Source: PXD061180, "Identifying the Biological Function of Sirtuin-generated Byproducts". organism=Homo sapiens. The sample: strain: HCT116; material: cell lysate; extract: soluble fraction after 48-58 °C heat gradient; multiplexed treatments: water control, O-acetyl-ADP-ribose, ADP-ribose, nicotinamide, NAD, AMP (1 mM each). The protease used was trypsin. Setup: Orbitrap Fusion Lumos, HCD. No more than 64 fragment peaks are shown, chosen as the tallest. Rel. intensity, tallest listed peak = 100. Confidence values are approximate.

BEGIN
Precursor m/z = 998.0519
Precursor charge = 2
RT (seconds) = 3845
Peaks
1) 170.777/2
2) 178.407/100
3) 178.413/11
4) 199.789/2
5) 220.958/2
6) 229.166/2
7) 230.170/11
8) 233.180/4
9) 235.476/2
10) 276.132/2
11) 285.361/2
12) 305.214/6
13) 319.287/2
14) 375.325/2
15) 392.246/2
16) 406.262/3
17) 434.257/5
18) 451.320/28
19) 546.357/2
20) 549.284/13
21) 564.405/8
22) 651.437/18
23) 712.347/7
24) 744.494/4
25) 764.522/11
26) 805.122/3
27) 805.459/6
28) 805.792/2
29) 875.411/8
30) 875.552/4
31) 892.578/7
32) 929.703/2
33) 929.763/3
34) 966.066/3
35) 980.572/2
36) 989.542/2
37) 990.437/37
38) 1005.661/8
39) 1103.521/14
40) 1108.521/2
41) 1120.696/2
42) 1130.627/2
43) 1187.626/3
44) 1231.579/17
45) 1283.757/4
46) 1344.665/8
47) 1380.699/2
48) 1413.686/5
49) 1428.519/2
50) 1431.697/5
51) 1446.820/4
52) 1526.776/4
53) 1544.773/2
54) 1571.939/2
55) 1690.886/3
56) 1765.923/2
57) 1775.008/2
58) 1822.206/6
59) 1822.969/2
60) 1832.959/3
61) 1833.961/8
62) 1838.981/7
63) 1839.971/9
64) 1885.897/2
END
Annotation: 451.32 y1 +K(tmtpro); 564.41 y2 +I; 651.44 y3 +S; 764.52 y4 +L; 892.58 y5 +Q; 1005.66 y6 +I; 1120.70 y7 +D; 1283.76 y8 +Y; 1446.82 y9 +Y; 434.26 b1 +(tmtpro)-E; 549.28 b2 +D; 712.35 b3 +Y; 875.41 b4 +Y; 990.44 b5 +D; 1103.52 b6 +I; 1231.58 b7 +Q; 1344.67 b8 +L; 1431.70 b9 +S; 1544.77 b10 +I; 875.55 y5-17; 1413.69 b9-18; 1526.78 b10-18; 406.26 a1; 989.54 precursor-17(2+); 305.21 cleaved tag
Likeliest peptide: (tmtpro)-EDYYDIQLSIK(tmtpro)
Est. probability: 99%
Molecular formula: C79[13C]14H145N15[15N]4O28; Calculated mass: 1994.0858 Da; Intensity explained: 50%; Backbone bonds with an ion: 10 of 10; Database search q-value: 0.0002; Protein's organism: Homo sapiens